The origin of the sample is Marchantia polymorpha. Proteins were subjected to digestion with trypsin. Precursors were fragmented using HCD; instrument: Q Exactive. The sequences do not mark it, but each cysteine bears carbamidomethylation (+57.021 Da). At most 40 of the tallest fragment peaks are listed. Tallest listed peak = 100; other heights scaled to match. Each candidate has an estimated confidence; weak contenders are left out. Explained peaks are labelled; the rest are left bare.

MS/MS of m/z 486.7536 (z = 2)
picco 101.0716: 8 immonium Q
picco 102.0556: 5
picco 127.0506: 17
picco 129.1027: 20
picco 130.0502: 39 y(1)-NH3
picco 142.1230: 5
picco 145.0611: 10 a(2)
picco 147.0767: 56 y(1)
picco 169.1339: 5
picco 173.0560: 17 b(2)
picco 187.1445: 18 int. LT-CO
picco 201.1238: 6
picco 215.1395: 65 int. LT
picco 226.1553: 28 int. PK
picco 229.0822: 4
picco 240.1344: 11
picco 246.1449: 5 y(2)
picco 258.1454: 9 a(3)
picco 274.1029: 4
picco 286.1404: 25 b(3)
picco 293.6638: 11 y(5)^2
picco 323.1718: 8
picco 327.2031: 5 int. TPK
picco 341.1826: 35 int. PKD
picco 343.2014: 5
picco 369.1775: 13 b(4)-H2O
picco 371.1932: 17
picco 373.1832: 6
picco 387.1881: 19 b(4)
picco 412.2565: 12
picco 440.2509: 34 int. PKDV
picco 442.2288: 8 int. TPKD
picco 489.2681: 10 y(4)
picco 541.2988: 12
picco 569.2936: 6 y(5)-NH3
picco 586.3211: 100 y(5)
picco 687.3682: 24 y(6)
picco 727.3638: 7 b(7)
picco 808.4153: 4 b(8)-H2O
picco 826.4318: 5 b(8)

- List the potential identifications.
  GDLTPKDVQ
Confidence: near certain

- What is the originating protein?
  Tubulin alpha chain (AXG93_2953s1050, A0A176WM50), residues 312 to 320.

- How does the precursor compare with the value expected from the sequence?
  Theory gives m/z 486.7535; the error is then +0.3 ppm.

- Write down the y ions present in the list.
  y1, y2, y4, y5 and y6.

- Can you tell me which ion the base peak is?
  The m/z 586.3211 peak is y(5), meaning the last 5 residues (PKDVQ), charge 1+.